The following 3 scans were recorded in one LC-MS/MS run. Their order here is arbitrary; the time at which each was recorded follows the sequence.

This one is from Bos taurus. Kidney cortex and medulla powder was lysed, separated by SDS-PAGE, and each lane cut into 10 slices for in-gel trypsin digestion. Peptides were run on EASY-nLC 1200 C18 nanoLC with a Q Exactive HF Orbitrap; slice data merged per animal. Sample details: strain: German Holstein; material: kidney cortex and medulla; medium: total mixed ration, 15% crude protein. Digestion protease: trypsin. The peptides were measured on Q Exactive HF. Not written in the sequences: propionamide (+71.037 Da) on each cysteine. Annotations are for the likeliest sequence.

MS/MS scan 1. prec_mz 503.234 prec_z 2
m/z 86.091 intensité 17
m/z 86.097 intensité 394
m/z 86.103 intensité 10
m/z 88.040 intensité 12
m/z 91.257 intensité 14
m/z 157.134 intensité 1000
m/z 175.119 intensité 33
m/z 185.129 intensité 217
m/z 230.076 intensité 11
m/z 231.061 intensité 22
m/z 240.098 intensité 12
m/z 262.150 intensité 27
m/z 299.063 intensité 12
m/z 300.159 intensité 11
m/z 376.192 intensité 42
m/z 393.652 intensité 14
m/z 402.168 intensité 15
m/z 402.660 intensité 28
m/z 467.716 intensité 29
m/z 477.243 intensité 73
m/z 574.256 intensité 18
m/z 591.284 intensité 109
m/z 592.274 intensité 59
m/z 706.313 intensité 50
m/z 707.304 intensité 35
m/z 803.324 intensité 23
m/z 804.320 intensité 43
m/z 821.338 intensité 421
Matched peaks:
  86.097 Imm-L/I
  88.040 Imm-D
  157.134 a2
  175.119 y1
  185.129 b2
  230.076 internal DN
  231.061 internal N[+0.9840]D
  262.150 y2
  300.159 b3
  376.192 y3
  402.168 y7-H2O++
  402.660 y7-NH3++
  467.716 y8++
  477.243 y4
  574.256 y5-NH3
  591.284 y5
  706.313 y6
  803.324 y7-H2O
  804.320 y7-NH3
  821.338 y7
Suggested sequence: AIN[+0.9840]DNTNSR
Certainty: 0.98
RT (min): 10.3

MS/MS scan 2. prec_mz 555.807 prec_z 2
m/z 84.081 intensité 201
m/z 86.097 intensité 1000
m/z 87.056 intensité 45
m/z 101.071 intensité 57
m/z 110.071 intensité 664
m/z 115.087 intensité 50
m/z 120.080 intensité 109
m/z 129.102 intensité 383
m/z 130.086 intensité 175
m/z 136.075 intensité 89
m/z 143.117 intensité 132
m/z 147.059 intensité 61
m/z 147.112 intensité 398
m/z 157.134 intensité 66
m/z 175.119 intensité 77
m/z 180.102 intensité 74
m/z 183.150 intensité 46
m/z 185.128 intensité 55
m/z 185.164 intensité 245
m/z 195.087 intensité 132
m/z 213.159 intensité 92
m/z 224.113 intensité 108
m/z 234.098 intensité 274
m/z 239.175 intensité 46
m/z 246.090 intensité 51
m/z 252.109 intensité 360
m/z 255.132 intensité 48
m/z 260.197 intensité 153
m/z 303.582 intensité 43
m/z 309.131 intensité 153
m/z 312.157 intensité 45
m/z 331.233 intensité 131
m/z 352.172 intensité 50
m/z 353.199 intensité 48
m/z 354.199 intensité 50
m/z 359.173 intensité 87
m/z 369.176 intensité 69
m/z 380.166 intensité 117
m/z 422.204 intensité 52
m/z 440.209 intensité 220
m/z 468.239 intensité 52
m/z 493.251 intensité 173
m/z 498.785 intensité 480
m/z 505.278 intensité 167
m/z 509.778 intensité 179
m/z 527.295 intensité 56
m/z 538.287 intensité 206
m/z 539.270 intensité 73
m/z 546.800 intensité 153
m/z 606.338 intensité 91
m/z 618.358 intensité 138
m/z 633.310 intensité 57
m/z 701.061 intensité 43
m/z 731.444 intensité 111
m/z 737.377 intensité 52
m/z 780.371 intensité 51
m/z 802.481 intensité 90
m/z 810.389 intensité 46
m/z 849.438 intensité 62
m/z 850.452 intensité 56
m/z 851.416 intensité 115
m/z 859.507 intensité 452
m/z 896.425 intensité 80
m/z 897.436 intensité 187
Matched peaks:
  84.081 Imm-K-NH3
  86.097 Imm-L/I
  87.056 a2
  110.071 Imm-H
  129.102 y1-H2O
  130.086 y1-NH3
  147.112 y1
  157.134 internal AL-CO
  185.128 internal AL
  195.087 internal GH
  224.113 a3
  234.098 b3-H2O
  246.090 internal CA
  252.109 b3
  260.197 y2
  309.131 b4
  331.233 y3
  352.172 a5
  359.173 internal ICA
  380.166 b5
  493.251 b6
  498.785 y9++
  505.278 y4
  527.295 y10++
  546.800 precursor-H2O++
  606.338 b7
  618.358 y5
  731.444 y6
  780.371 b8
  802.481 y7
  851.416 b9
  859.507 y8
Suggested sequence: GGHGALICALK
Certainty: 0.99
RT (min): 36.6

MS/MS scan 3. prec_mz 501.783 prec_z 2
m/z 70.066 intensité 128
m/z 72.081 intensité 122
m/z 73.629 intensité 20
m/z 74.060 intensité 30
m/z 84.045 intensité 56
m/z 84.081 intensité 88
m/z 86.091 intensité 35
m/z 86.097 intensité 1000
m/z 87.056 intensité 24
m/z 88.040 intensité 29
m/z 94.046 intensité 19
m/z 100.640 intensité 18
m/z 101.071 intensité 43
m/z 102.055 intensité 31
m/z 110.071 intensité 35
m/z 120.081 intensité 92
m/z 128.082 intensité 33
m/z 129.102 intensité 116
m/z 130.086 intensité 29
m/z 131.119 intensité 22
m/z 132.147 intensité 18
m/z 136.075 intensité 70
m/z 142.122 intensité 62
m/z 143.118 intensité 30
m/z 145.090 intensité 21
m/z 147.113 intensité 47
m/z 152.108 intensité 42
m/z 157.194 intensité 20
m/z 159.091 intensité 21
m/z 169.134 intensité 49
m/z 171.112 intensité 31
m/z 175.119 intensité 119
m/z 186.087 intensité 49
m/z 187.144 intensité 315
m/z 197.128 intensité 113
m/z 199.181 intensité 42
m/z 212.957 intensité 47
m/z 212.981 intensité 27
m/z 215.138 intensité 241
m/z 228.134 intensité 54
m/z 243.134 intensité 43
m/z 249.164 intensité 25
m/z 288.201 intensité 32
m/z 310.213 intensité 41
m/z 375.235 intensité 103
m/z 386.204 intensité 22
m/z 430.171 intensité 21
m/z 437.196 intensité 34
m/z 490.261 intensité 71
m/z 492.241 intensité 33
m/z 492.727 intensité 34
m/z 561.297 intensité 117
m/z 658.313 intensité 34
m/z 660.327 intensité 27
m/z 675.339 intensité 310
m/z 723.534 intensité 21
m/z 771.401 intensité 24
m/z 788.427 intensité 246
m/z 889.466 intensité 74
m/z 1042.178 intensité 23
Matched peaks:
  74.060 Imm-T
  86.097 Imm-L/I
  87.056 Imm-N
  175.119 y1
  186.087 internal NA
  187.144 a2
  197.128 b2-H2O
  215.138 b2
  228.134 internal LN
  288.201 y2
  310.213 b3-H2O
  375.235 y3
  386.204 y7-NH3++
  490.261 y4
  561.297 y5
  658.313 y6-NH3
  675.339 y6
  771.401 y7-NH3
  788.427 y7
  889.466 y8
Suggested sequence: LTLNAN[+0.9840]SIR
Certainty: 0.99
RT (min): 41.4